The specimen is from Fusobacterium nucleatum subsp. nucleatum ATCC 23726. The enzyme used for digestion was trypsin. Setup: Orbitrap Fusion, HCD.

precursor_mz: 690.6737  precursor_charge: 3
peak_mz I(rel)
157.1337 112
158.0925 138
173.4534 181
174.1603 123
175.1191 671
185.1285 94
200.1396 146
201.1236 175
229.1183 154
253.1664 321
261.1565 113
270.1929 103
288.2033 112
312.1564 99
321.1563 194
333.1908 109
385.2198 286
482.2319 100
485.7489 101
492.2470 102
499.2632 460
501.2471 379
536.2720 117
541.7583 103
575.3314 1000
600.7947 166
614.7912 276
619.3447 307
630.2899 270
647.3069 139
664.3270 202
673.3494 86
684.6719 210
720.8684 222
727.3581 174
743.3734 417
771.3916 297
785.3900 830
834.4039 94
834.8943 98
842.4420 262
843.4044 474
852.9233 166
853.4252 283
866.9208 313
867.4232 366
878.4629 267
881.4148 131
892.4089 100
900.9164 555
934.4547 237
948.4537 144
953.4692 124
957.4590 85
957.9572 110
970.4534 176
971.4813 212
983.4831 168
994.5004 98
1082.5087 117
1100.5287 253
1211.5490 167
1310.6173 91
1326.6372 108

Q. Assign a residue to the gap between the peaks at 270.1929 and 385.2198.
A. It works out to 115.0269, which fits aspartate (D) (residue mass 115.0269).

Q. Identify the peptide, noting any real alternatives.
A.
- LRDNPMSREEVLEYYR: confident

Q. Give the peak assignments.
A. 158.0925: y1-17, 175.1191: y1, 201.1236: int. EV-28, 229.1183: int. EV, 253.1664: b2-17, 270.1929: b2, 321.1563: y2-17, 385.2198: b3, 482.2319: b4-17, 485.7489: b8^2, 499.2632: b4, 501.2471: y3, 541.7583: b9-17^2, 614.7912: b10^2, 630.2899: y4, 664.3270: b11^2, 684.6719: parent-18^3, 720.8684: b12^2, 727.3581: b6, 743.3734: y5, 785.3900: b13^2, 834.4039: y13-18^2, 834.8943: y13-17^2, 842.4420: y6, 843.4044: y13^2, 866.9208: b14^2, 867.4232: b14^2+i, 892.4089: y14-17^2, 900.9164: y14^2, 948.4537: b15^2, 953.4692: b8-17, 970.4534: y15-17^2, 971.4813: y7, 1082.5087: b9-17, 1100.5287: y8, 1211.5490: b10-17, 1310.6173: b11-17, 1326.6372: y10-17